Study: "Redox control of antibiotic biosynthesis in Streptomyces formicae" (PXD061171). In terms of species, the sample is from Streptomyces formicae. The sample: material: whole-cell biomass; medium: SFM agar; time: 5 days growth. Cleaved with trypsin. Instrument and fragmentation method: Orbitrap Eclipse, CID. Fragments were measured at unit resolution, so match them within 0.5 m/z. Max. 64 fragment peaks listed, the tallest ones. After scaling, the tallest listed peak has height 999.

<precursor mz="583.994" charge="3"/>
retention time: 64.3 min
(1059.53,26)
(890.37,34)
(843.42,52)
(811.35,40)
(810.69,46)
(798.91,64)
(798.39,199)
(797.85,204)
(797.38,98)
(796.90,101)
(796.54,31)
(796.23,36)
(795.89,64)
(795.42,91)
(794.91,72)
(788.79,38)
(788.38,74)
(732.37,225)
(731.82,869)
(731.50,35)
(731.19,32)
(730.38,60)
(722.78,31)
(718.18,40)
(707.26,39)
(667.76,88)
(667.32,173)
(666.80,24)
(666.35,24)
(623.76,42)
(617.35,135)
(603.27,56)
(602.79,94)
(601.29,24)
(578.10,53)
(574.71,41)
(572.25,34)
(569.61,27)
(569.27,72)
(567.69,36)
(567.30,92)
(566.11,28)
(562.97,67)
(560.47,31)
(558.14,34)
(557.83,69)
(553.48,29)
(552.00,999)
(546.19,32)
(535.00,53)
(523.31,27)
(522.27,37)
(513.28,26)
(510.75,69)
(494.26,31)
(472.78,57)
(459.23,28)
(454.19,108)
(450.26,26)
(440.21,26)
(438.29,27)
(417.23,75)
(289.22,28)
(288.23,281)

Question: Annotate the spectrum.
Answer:
- 288.23: y(2)
- 417.23: y(3)
- 546.19: y(4)
- 617.35: y(5)
- 730.38: y(6)
- 843.42: y(7)
- 1059.53: y(9)
- 454.19: b(5)(2+)
- 567.30: b(7)(2+)
- 602.79: b(8)(2+)
- 667.32: b(9)(2+)
- 731.82: b(10)(2+)
- 731.19: y(6) M+1

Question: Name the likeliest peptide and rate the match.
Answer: (+304.21)-RETSELIAEELR
Estimated confidence: 99%

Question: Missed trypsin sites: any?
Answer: missed=1; after R1.

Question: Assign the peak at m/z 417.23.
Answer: m/z 417.23, ion y(3), the last 3 residues (ELR), charge 1+.

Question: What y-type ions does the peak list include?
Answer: y2, y3, y4, y5, y6, y7 and y9.